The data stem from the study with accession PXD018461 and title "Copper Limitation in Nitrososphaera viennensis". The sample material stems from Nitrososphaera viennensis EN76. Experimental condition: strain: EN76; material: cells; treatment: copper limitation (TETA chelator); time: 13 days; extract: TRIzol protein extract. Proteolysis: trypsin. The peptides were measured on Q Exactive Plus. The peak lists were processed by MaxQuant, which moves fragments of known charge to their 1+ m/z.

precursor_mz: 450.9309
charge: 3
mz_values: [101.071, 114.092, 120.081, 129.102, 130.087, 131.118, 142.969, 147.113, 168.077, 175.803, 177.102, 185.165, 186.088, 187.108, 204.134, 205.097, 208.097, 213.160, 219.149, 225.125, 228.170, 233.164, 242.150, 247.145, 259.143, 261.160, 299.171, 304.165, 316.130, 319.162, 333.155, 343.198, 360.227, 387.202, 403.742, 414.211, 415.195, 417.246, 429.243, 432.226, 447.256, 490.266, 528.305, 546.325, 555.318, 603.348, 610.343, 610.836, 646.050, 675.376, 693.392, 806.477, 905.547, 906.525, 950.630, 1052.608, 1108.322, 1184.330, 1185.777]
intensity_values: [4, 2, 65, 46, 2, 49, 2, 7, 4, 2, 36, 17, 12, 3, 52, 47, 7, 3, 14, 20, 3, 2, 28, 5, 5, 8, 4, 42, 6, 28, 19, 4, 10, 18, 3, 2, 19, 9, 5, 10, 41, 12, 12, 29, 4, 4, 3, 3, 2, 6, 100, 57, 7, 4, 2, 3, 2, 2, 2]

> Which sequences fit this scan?
1. IQGFVIFVKDGK (99%)

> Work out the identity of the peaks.
101.071 Q immonium, 120.081 F immonium, 129.102 y1-H2O, 130.087 y1-NH3, 147.113 y1, 177.102 int GF-CO, 185.165 int VI-CO, 186.088 int QG, 187.108 y2-NH3, 204.134 y2, 205.097 int GF, 213.160 int VI, 219.149 int FV-CO, 225.125 b2-NH3, 228.170 int VK, 233.164 int IF-CO, 242.150 b2, 247.145 int FV, 261.160 int IF, 299.171 b3, 304.165 int GFV, 319.162 y3, 333.155 int QGF, 343.198 int VKD, 360.227 int FVI, 403.742 y7 2+, 429.243 y4-H2O, 432.226 int QGFV, 447.256 y4, 490.266 int FVKD, 546.325 y5, 555.318 y10 2+, 610.343 y11-H2O 2+, 610.836 y11-NH3 2+, 675.376 y6-H2O, 693.392 y6, 806.477 y7, 905.547 y8, 1052.608 y9